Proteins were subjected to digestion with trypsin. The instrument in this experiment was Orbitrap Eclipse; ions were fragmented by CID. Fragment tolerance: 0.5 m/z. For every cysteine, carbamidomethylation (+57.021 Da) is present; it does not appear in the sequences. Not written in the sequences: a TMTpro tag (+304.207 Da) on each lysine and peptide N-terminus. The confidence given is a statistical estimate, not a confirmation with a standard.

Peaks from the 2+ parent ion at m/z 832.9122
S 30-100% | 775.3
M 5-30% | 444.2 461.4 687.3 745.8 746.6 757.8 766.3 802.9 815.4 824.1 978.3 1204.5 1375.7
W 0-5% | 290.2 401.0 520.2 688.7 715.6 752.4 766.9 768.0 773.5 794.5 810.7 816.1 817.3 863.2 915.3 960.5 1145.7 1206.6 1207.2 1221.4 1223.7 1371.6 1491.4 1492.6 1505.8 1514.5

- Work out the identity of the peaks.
  y2 290.2; y4 520.2; y9 978.3; y11 1204.5; b3 687.3; b5 815.4; b8 1145.7; b10 1375.7; b11^2 766.3; y9-H2O 960.5; b1 or y8^2 461.4; p-H2O^2 824.1

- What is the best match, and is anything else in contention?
  RPEGASNETERD
Posterior probability: 99%
Alternative assignments: -

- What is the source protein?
  Peroxisomal membrane protein PEX14 (Pex14, Q9R0A0), residues 365 to 376.

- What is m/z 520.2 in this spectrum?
  m/z 520.2 is labelled y4, which refers to the last 4 residues (TERD), charge 1+.

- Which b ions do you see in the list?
  b3, b5, b8, b10 and b11.